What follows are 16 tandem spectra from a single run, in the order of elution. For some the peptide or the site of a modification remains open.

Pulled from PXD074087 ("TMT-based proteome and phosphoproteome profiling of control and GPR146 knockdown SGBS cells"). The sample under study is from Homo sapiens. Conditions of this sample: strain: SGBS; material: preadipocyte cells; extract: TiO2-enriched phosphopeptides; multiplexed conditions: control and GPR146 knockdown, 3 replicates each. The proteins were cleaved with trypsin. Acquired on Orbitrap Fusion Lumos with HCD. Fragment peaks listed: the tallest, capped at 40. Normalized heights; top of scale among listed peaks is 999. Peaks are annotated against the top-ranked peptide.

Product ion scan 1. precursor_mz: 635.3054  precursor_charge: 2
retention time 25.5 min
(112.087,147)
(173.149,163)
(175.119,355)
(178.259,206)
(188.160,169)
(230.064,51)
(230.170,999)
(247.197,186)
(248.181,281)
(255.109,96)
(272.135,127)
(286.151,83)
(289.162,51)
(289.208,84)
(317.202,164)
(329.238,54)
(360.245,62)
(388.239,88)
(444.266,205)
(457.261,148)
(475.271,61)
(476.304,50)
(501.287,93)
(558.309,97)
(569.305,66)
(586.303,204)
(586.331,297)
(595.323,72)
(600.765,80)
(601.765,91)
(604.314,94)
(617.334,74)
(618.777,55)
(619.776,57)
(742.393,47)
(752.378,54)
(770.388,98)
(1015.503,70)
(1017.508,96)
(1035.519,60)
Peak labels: 175.119 (y_1), 289.162 (y_2), 586.331 (y_5), 317.202 (b_1), 388.239 (b_2), 272.135 (y_2-NH3), 569.305 (y_5-NH3), 457.261 (b_3-H3PO4), 586.303 (b_4-H3PO4), 770.388 (b_6-H3PO4), 289.208 (a_1), 360.245 (a_2), 112.087 (imm. R-NH3), 230.170 (intact tag)
Proposed sequence: [TMT6plex]-SAS[Phospho]EPSLNR (prob. 90%); or [TMT6plex]-SASEPS[Phospho]LNR (prob. 5%)
These differ only in where the modification sits.
Theoretical neutral mass: 1268.5965 Da
Source protein: Serine/threonine-protein kinase B-raf (BRAF, P15056)

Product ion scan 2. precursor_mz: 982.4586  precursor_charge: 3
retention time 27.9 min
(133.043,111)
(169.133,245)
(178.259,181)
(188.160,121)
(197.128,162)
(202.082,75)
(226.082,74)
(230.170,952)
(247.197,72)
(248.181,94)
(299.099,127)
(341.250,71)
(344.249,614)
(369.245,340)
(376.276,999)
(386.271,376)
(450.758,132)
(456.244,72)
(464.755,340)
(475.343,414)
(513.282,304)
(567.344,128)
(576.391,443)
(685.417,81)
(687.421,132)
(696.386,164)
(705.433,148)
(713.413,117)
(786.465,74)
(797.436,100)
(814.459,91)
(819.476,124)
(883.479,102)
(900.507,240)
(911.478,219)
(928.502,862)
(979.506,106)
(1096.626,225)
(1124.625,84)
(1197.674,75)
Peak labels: 376.276 (y_1), 475.343 (y_2), 576.391 (y_3), 705.433 (y_4), 819.476 (y_5), 979.506 (y_6), 386.271 (b_1), 713.413 (b_4), 814.459 (b_5), 928.502 (b_6), 464.755 (b_6++), 513.282 (b_7++), 1124.625 (b_8), 687.421 (y_4-H2O), 567.344 (b_3-NH3), 696.386 (b_4-NH3), 797.436 (b_5-NH3), 911.478 (b_6-NH3), 456.244 (b_6-NH3++), 685.417 (a_4), 786.465 (a_5), 900.507 (a_6), 1096.626 (a_8), 169.133 (internal PV-CO), 197.128 (internal PV), 202.082 (internal NS), 133.043 (imm. C(cam)), 230.170 (intact tag)
Proposed sequence: [TMT6plex]-RPTETNPVTS[Phospho]NSDEEC[Carbamidomethyl]NETVK[TMT6plex] (prob. 40%); or [TMT6plex]-RPTETNPVTSNS[Phospho]DEEC[Carbamidomethyl]NETVK[TMT6plex] (prob. 40%); or [TMT6plex]-RPTETNPVT[Phospho]SNSDEEC[Carbamidomethyl]NETVK[TMT6plex] (prob. 20%)
These differ only in where the modification sits.
Source protein: Transcriptional regulator ATRX (ATRX, P46100)

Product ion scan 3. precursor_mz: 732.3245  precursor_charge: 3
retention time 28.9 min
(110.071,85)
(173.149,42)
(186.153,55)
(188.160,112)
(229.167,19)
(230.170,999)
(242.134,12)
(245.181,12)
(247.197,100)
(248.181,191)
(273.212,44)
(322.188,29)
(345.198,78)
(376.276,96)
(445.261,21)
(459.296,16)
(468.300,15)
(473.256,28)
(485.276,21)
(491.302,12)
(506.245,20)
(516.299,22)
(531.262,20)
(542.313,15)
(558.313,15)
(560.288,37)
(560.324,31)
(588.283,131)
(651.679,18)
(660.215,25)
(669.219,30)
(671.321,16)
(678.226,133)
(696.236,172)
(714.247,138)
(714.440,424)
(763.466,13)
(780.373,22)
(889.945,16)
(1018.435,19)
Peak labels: 376.276 (y_1), 491.302 (y_2), 345.198 (b_1), 473.256 (b_2), 588.283 (b_3), 560.324 (y_3-H3PO4), 459.296 (y_4-H3PO4++), 671.321 (b_4-CH4SO), 445.261 (a_2), 560.288 (a_3), 230.170 (intact tag)
Proposed sequence: [TMT6plex]-DQDM[Oxidation]Y[Phospho]SDK[TMT6plex]S[Phospho]DK[TMT6plex] (prob. 45%); or [TMT6plex]-DQDM[Oxidation]YS[Phospho]DK[TMT6plex]S[Phospho]DK[TMT6plex] (prob. 30%); or [TMT6plex]-DQDM[Oxidation]Y[Phospho]S[Phospho]DK[TMT6plex]SDK[TMT6plex] (prob. 15%)
These differ only in where the modification sits.
Source protein: Oxysterol-binding protein-related protein 8 (OSBPL8, Q9BZF1)

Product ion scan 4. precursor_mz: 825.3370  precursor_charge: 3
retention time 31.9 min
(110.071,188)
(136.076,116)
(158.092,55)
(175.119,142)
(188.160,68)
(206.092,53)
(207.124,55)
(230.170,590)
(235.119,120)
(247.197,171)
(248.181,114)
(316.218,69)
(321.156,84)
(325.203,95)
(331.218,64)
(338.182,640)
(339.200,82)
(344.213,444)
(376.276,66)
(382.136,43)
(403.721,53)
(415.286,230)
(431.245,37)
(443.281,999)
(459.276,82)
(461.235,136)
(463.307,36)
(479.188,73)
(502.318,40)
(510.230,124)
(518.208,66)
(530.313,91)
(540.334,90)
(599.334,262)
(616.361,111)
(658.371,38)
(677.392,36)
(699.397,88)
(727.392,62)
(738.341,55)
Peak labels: 376.276 (y_1), 463.307 (y_2), 344.213 (b_1), 431.245 (b_2), 530.313 (b_3), 658.371 (b_4), 727.392 (b_5-H3PO4), 316.218 (a_1), 502.318 (a_3), 230.170 (intact tag)
Proposed sequence: [TMT6plex]-NSVQS[Phospho]GES[Phospho]DSDEEEESK[TMT6plex] (prob. 35%); or [TMT6plex]-NSVQS[Phospho]GESDS[Phospho]DEEEESK[TMT6plex] (prob. 35%); or [TMT6plex]-NSVQS[Phospho]GESDSDEEEES[Phospho]K[TMT6plex] (prob. 10%); or [TMT6plex]-NSVQSGES[Phospho]DS[Phospho]DEEEESK[TMT6plex] (prob. 5%)
These differ only in where the modification sits.
Source protein: E3 ubiquitin-protein ligase MYCBP2 (MYCBP2, O75592)

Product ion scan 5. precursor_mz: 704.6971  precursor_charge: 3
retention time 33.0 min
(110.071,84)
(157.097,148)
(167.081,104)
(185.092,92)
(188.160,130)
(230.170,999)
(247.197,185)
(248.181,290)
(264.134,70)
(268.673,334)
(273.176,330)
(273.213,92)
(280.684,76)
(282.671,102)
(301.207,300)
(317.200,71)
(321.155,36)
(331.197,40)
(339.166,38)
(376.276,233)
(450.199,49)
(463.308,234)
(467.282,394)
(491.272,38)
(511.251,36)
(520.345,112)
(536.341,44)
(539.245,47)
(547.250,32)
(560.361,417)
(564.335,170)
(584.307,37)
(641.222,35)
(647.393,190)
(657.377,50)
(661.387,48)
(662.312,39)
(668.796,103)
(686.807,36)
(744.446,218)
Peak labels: 376.276 (y_1), 463.308 (y_2), 560.361 (y_3), 280.684 (y_3++), 647.393 (y_4), 744.446 (y_5), 301.207 (b_1), 662.312 (b_4), 467.282 (b_3-H3PO4), 547.250 (b_3-H2O), 564.335 (b_4-H3PO4), 661.387 (b_5-H3PO4), 273.213 (a_1), 157.097 (internal PS-CO), 167.081 (internal PS-H2O), 185.092 (internal PS), 339.166 (internal PPGS), 539.245 (internal PPGSEA), 230.170 (intact tag)
Proposed sequence: [TMT6plex]-APS[Phospho]PPPPGSEAAPSPSK[TMT6plex] (prob. 99%)
Theoretical neutral mass: 2111.0706 Da
Source protein: Scavenger receptor class F member 2 (SCARF2, Q96GP6)

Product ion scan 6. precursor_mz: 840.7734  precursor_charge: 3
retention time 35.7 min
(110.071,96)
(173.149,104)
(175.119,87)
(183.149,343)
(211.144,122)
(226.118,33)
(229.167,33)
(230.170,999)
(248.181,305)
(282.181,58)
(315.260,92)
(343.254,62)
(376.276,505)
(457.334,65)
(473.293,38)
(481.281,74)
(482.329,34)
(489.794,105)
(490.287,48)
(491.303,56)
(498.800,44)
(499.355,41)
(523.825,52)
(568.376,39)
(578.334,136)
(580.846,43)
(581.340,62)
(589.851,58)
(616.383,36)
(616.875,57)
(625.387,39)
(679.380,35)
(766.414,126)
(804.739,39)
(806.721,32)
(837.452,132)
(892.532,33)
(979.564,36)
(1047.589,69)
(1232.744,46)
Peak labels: 376.276 (y_1), 491.303 (y_2), 578.334 (y_3), 679.380 (y_4), 766.414 (y_5), 837.452 (y_6), 1047.589 (y_8), 343.254 (b_1), 499.355 (b_2), 473.293 (y_2-H2O), 482.329 (b_2-NH3), 568.376 (b_3-H3PO4), 498.800 (b_7-H3PO4++), 315.260 (a_1), 282.181 (internal PIA), 230.170 (intact tag)
Proposed sequence: [TMT6plex]-LRS[Phospho]ARNSIS[Phospho]VPIASTSDK[TMT6plex] (prob. 60%); or [TMT6plex]-LRSARNS[Phospho]IS[Phospho]VPIASTSDK[TMT6plex] (prob. 35%)
These differ only in where the modification sits.
Source protein: Perilipin-1 (PLIN1, O60240)

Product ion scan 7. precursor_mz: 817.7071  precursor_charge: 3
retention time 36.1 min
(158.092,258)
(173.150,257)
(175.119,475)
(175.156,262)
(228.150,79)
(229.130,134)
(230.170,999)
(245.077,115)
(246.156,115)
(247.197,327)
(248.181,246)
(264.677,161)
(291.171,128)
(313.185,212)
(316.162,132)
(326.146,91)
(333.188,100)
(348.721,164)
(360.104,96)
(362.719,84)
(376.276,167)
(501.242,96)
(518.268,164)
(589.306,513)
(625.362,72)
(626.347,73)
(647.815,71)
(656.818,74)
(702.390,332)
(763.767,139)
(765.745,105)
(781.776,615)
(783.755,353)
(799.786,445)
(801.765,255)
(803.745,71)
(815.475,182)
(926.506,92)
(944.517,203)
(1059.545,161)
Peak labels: 175.119 (y_1), 246.156 (y_2), 333.188 (y_3), 518.268 (y_5), 589.306 (y_6), 702.390 (y_7), 815.475 (y_8), 158.092 (y_1-NH3), 229.130 (y_2-NH3), 316.162 (y_3-NH3), 501.242 (y_5-NH3), 926.506 (y_9-NH3), 228.150 (b_2-H3PO4++), 360.104 (internal EDD), 230.170 (intact tag)
Proposed sequence: [TMT6plex]-S[Phospho]RTSVQT[Phospho]EDDQLIAGQSAR (prob. 30%); or [TMT6plex]-S[Phospho]RTS[Phospho]VQTEDDQLIAGQSAR (prob. 20%); or [TMT6plex]-SRTS[Phospho]VQT[Phospho]EDDQLIAGQSAR (prob. 15%); or [TMT6plex]-S[Phospho]RT[Phospho]SVQTEDDQLIAGQSAR (prob. 10%)
These differ only in where the modification sits.

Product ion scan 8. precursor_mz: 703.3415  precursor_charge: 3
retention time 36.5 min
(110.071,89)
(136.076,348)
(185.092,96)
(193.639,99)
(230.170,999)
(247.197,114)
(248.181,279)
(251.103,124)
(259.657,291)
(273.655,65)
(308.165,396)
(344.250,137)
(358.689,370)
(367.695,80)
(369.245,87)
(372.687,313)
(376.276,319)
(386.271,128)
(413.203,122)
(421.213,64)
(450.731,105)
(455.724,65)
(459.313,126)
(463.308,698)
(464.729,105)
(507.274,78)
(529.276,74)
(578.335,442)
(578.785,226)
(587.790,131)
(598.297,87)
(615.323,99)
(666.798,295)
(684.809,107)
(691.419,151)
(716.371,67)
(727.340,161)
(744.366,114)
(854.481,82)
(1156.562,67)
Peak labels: 376.276 (y_1), 463.308 (y_2), 578.335 (y_3), 691.419 (y_4), 854.481 (y_5), 386.271 (b_1), 193.639 (b_1++), 273.655 (b_2++), 529.276 (b_2-NH3), 615.323 (b_3-H3PO4), 308.165 (b_3-H3PO4++), 744.366 (b_4-H3PO4), 372.687 (b_4-H3PO4++), 421.213 (b_5-H3PO4++), 464.729 (b_6-H3PO4++), 1156.562 (b_8-H3PO4), 578.785 (b_8-H3PO4++), 185.092 (internal PS), 413.203 (internal PSID), 136.076 (imm. Y), 230.170 (intact tag)
Proposed sequence: [TMT6plex]-RC[Carbamidomethyl]S[Phospho]EPSIDYLDSK[TMT6plex] (prob. 99%)
Theoretical neutral mass: 2107.0063 Da
Source protein: Rho GTPase-activating protein 20 (ARHGAP20, Q9P2F6)

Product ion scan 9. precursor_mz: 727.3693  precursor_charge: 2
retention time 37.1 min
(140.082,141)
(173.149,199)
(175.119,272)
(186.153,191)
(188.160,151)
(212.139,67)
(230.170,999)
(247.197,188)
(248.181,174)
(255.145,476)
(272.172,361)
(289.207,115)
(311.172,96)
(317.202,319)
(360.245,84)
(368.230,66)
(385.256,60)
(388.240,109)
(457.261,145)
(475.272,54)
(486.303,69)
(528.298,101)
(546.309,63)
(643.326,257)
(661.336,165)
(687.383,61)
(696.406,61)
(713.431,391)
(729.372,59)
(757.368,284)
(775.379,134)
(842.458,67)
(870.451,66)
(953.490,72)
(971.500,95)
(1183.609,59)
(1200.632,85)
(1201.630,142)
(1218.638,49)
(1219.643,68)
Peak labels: 175.119 (y_1), 272.172 (y_2), 385.256 (y_3), 486.303 (y_4), 713.431 (y_6), 317.202 (b_1), 388.240 (b_2), 255.145 (y_2-NH3), 368.230 (y_3-NH3), 696.406 (y_6-NH3), 457.261 (b_3-H3PO4), 528.298 (b_4-H3PO4), 643.326 (b_5-H3PO4), 757.368 (b_6-H3PO4), 870.451 (b_7-H3PO4), 971.500 (b_8-H3PO4), 289.207 (a_1), 360.245 (a_2), 230.170 (intact tag)
Proposed sequence: [TMT6plex]-SAS[Phospho]ADNLTLPR (prob. 99%)
Theoretical neutral mass: 1452.7177 Da
Source protein: Cyclin-Y (CCNY, Q8ND76)

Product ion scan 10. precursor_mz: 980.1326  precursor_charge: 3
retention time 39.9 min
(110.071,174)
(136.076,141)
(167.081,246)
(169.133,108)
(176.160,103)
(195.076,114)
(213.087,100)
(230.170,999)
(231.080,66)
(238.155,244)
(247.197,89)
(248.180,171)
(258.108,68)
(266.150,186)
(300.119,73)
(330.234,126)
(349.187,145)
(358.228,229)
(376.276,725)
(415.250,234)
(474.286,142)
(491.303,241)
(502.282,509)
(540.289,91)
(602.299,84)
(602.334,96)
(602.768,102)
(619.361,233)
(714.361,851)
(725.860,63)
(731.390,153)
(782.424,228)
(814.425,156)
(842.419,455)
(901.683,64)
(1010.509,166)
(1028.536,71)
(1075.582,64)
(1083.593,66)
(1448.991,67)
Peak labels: 376.276 (y_1), 491.303 (y_2), 619.361 (y_3), 782.424 (y_4), 1083.593 (y_7), 358.228 (b_1), 415.250 (b_2), 502.282 (b_3), 714.361 (b_5), 842.419 (b_6), 602.334 (y_3-NH3), 1010.509 (b_8-H3PO4), 330.234 (a_1), 474.286 (a_3), 814.425 (a_6), 213.087 (internal PD), 300.119 (internal SPD), 136.076 (imm. Y), 230.170 (intact tag)
Proposed sequence: [TMT6plex]-QGSPDQVS[Phospho]PVSEM[Oxidation]TSTSLYQDK[TMT6plex] (prob. 60%); or [TMT6plex]-QGSPDQVSPVSEM[Oxidation]TS[Phospho]TSLYQDK[TMT6plex] (prob. 15%); or [TMT6plex]-QGSPDQVSPVS[Phospho]EM[Oxidation]TSTSLYQDK[TMT6plex] (prob. 15%); or [TMT6plex]-QGSPDQVSPVSEM[Oxidation]T[Phospho]STSLYQDK[TMT6plex] (prob. 5%)
These differ only in where the modification sits.
Source protein: Microtubule-associated protein 1B (MAP1B, P46821)

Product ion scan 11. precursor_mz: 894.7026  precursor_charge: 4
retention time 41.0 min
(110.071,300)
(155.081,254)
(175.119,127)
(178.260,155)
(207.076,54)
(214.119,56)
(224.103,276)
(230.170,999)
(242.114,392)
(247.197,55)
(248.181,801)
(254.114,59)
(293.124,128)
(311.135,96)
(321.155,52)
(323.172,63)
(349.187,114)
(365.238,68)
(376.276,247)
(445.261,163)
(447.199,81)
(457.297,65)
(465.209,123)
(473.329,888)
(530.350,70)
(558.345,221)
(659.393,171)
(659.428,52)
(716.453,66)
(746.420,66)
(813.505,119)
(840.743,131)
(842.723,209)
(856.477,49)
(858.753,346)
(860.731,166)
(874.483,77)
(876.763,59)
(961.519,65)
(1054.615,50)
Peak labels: 376.276 (y_1), 473.329 (y_2), 659.428 (y_4), 716.453 (y_5), 813.505 (y_6), 1054.615 (y_9), 445.261 (b_2), 558.345 (b_3), 659.393 (b_4), 746.420 (b_5), 874.483 (b_6), 961.519 (b_7), 856.477 (b_6-H2O), 530.350 (a_3), 224.103 (internal PGS-H2O), 242.114 (internal PGS), 230.170 (intact tag)
Proposed sequence: [TMT6plex]-TNLTSQSSTTNLPGS[Phospho]PGSPGSPGSPGSPGSVPK[TMT6plex] (prob. 15%); or [TMT6plex]-TNLTSQSSTTNLPGSPGS[Phospho]PGSPGSPGSPGSVPK[TMT6plex] (prob. 15%); or [TMT6plex]-TNLTSQSSTTNLPGSPGSPGSPGS[Phospho]PGSPGSVPK[TMT6plex] (prob. 15%); or [TMT6plex]-TNLTSQSSTTNLPGSPGSPGS[Phospho]PGSPGSPGSVPK[TMT6plex] (prob. 15%)
These differ only in where the modification sits.

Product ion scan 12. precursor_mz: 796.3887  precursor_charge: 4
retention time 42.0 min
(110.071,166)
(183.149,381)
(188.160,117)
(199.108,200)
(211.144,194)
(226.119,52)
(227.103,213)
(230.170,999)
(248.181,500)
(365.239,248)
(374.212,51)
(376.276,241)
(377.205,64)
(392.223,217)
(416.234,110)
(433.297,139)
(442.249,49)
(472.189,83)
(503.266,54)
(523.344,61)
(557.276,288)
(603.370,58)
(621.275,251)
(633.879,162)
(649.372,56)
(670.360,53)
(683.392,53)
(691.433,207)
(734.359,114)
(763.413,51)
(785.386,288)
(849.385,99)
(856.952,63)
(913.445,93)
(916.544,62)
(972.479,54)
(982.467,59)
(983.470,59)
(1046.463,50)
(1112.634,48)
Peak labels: 376.276 (y_1), 523.344 (y_2), 691.433 (y_4), 916.544 (y_6), 633.879 (y_9++), 377.205 (b_1), 621.275 (b_3), 734.359 (b_4), 849.385 (b_5), 442.249 (b_2-CH4SO), 557.276 (b_3-CH4SO), 670.360 (b_4-CH4SO), 785.386 (b_5-CH4SO), 913.445 (b_6-CH4SO), 1046.463 (b_7-H3PO4), 230.170 (intact tag)
Proposed sequence: [TMT6plex]-M[Oxidation]EDLDQS[Phospho]PLVSSSDSPPRPQPAFK[TMT6plex] (prob. 60%); or [TMT6plex]-M[Oxidation]EDLDQSPLVSSSDS[Phospho]PPRPQPAFK[TMT6plex] (prob. 15%); or [TMT6plex]-M[Oxidation]EDLDQSPLVS[Phospho]SSDSPPRPQPAFK[TMT6plex] (prob. 5%)
These differ only in where the modification sits.

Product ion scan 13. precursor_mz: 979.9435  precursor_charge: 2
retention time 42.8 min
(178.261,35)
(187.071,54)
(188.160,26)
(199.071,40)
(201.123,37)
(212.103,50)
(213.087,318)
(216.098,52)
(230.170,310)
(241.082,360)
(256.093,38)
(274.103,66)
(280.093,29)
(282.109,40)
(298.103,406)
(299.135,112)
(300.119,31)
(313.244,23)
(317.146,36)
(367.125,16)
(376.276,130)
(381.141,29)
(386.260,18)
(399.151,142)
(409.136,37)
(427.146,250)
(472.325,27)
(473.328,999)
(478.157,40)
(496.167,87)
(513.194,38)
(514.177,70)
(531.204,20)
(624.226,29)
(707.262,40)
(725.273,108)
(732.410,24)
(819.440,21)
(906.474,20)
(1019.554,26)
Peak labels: 376.276 (y_1), 473.328 (y_2), 732.410 (y_5), 819.440 (y_6), 906.474 (y_7), 1019.554 (y_8), 241.082 (b_2-H3PO4), 298.103 (b_3-H3PO4), 427.146 (b_4-H3PO4), 514.177 (b_5-H3PO4), 187.071 (internal EG), 201.123 (internal TV), 213.087 (internal DP), 216.098 (internal SQ), 256.093 (internal GES-H2O), 274.103 (internal GES), 282.109 (internal SDP-H2O), 299.135 (internal SQT-H2O), 300.119 (internal SDP), 317.146 (internal SQT), 230.170 (intact tag)
Proposed sequence: [Acetyl]-S[Phospho]EGESQTVLSSGSDPK[TMT6plex] (prob. 98%)
Theoretical neutral mass: 1957.8721 Da
Source protein: Nuclear receptor-binding protein (NRBP1, Q9UHY1)

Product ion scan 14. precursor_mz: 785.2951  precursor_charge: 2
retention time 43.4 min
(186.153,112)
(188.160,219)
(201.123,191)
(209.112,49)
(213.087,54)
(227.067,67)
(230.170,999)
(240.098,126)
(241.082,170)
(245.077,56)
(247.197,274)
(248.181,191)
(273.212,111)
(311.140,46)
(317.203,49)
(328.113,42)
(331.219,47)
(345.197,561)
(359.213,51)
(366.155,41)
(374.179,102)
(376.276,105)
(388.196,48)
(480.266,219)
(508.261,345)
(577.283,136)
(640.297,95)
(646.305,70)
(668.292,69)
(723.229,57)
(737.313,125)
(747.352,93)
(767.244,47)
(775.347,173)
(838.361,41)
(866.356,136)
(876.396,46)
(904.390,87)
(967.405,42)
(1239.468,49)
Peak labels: 345.197 (b_1), 508.261 (b_2), 668.292 (b_3), 737.313 (b_4-H3PO4), 866.356 (b_5-H3PO4), 1239.468 (b_8-H3PO4), 317.203 (a_1), 480.266 (a_2), 640.297 (a_3), 230.170 (intact tag)
Proposed sequence: [TMT6plex]-DYC[Carbamidomethyl]S[Phospho]EEEDIT (prob. 95%)
Theoretical neutral mass: 1568.5792 Da
Source protein: Uncharacterized protein C1orf21 (C1orf21, Q9H246)

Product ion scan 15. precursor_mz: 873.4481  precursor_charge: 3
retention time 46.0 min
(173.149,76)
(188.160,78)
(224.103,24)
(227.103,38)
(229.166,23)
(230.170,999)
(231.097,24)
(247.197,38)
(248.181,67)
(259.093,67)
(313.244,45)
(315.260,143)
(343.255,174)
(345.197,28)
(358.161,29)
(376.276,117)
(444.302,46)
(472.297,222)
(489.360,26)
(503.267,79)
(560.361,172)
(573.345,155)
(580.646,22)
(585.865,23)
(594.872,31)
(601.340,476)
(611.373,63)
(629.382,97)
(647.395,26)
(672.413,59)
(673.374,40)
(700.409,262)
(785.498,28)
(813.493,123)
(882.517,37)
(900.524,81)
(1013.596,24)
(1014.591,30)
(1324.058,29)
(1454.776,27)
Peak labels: 376.276 (y_1), 560.361 (y_3), 343.255 (b_1), 472.297 (b_2), 601.340 (b_3), 700.409 (b_4), 813.493 (b_5), 900.524 (b_6), 629.382 (y_4-H3PO4), 585.865 (y_7-H3PO4++), 882.517 (b_6-H2O), 315.260 (a_1), 444.302 (a_2), 573.345 (a_3), 672.413 (a_4), 785.498 (a_5), 227.103 (internal PE), 231.097 (internal EE-CO), 259.093 (internal EE), 358.161 (internal EEV), 230.170 (intact tag)
Proposed sequence: [TMT6plex]-IEEVLSPEGS[Phospho]PSK[TMT6plex]S[Phospho]PSK[TMT6plex] (prob. 45%); or [TMT6plex]-IEEVLSPEGS[Phospho]PS[Phospho]K[TMT6plex]SPSK[TMT6plex] (prob. 40%); or [TMT6plex]-IEEVLS[Phospho]PEGS[Phospho]PSK[TMT6plex]SPSK[TMT6plex] (prob. 5%)
These differ only in where the modification sits.
Source protein: Gamma-adducin (ADD3, Q9UEY8)

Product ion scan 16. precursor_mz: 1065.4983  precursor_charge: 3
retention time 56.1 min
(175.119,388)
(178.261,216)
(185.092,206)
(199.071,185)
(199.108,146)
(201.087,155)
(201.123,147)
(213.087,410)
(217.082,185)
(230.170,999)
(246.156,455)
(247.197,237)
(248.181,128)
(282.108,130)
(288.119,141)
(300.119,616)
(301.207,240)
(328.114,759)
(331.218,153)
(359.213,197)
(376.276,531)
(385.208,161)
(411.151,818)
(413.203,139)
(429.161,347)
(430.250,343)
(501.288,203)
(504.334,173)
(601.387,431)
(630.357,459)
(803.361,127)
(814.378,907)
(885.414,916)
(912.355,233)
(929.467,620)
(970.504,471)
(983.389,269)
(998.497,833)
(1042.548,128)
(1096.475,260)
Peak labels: 175.119 (y_1), 246.156 (y_2), 630.357 (y_6), 929.467 (y_9), 1042.548 (y_10), 301.207 (b_1), 430.250 (b_2), 501.288 (b_3), 912.355 (b_6), 983.389 (b_7), 1096.475 (b_8), 814.378 (b_6-H3PO4), 885.414 (b_7-H3PO4), 998.497 (b_8-H3PO4), 185.092 (internal PS), 199.071 (internal DT-H2O), 201.087 (internal EA), 201.123 (internal TV), 213.087 (internal PD), 217.082 (internal DT), 282.108 (internal PSD-H2O), 288.119 (internal SEA), 300.119 (internal PSD), 328.114 (internal PDD), 385.208 (internal IAAE), 413.203 (internal LPSD), 429.161 (internal PDDT), 230.170 (intact tag)
Proposed sequence: [TMT6plex]-AEAES[Phospho]DALPDDTVIESEALPSDIAAEAR (prob. 90%)
Theoretical neutral mass: 3193.4754 Da
Source protein: ATP-dependent RNA helicase DDX24 (DDX24, Q9GZR7)